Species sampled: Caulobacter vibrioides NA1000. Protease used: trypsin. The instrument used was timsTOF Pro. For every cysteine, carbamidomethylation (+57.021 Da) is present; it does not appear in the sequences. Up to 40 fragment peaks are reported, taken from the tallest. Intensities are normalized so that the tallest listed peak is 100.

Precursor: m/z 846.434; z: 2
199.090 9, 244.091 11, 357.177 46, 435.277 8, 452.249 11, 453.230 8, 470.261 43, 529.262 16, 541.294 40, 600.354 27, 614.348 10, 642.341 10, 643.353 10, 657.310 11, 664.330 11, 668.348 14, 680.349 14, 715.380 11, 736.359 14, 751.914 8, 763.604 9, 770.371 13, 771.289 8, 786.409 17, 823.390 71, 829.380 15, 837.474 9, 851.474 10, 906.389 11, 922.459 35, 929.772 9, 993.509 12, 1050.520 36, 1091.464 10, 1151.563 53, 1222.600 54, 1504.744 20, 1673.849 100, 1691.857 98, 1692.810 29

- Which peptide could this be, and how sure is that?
  QDIIATGAVSGDELFR
Estimated probability: 99%
Other candidates: -

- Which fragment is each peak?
  435.277 = y3, 736.359 = y6, 823.390 = y7, 922.459 = y8, 993.509 = y9, 1050.520 = y10, 1151.563 = y11, 1222.600 = y12, 668.348 = y13^2, 244.091 = b2, 357.177 = b3, 470.261 = b4, 541.294 = b5, 642.341 = b6, 452.249 = b4-H2O, 453.230 = b4-NH3, 614.348 = a6, 1691.857 = precursor

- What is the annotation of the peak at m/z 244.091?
  Peak m/z 244.091 -> b2: the first 2 residues (QD), charge 1+.

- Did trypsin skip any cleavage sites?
  No missed cleavages.

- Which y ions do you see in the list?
  y3, y6, y7, y8, y9, y10, y11, y12 and y13.

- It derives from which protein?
  TonB-dependent outer membrane receptor (CCNA_01034, A0A0H3C8G9), residues 156 to 171.